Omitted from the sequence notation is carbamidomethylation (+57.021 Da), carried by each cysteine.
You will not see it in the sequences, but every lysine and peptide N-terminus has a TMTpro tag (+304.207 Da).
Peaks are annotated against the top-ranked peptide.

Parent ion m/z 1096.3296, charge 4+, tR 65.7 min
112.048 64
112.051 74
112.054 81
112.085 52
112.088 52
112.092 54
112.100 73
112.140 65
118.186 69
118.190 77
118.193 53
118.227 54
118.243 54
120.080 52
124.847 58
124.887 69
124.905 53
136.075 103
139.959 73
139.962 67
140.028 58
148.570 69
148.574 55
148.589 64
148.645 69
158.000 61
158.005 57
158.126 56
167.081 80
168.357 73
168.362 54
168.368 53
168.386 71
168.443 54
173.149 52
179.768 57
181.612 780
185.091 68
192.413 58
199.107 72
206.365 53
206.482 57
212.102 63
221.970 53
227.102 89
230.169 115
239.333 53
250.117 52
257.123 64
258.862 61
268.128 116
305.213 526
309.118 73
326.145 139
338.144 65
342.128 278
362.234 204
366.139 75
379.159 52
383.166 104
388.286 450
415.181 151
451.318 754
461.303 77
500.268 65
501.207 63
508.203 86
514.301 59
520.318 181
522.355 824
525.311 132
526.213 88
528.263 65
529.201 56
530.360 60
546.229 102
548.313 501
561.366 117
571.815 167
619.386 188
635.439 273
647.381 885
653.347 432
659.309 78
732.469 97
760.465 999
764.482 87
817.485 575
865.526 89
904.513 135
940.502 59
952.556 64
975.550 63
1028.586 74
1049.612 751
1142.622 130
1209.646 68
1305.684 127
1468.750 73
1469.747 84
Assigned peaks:
451.318	y1 +K
522.355	y2 +A
635.439	y3 +L
764.482	y4 +E
865.526	y5 +T
952.556	y6 +S
1049.612	y7 +P
525.311	y7++
362.234	b1 +G
548.313	b2 +W
647.381	b3 +V
760.465	b4 +L
817.485	b5 +G
1028.586	b7 +PN
1142.622	b8 +N
1305.684	b9 +Y
1468.750	b10 +Y
520.318	a2
619.386	a3
732.469	a4
167.081	internal PS-H2O
185.091	internal PS
199.107	internal PE-CO
212.102	internal PN
227.102	internal PE
257.123	internal QQ
326.145	internal PNN
342.128	internal PED
383.166	internal GPNN
415.181	internal PSTE
528.263	internal PSTEL
530.360	internal KP
561.366	internal QK
120.080	immonium F
136.075	immonium Y
305.213	tag ion
1469.747	b10 isotope
Candidate: GWVLGPNNYYSFASQQQKPEDTTIPSTELAK
Confidence in the match: 0.99
Mods: only the fixed ones
Elemental formula: C180[13C]21H308N42[15N]6O60
Error: -3.6 ppm
Cleavages seen: 16 of 30
Protein's organism: Homo sapiens
Measured neutral mass: 4381.289 Da

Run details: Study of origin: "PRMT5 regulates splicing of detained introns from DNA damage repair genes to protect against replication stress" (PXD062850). Taxon: Homo sapiens. Conditions of this sample: material: Merkel cell carcinoma cells. Digest: trypsin. Instrument: Orbitrap Eclipse; fragmentation: HCD.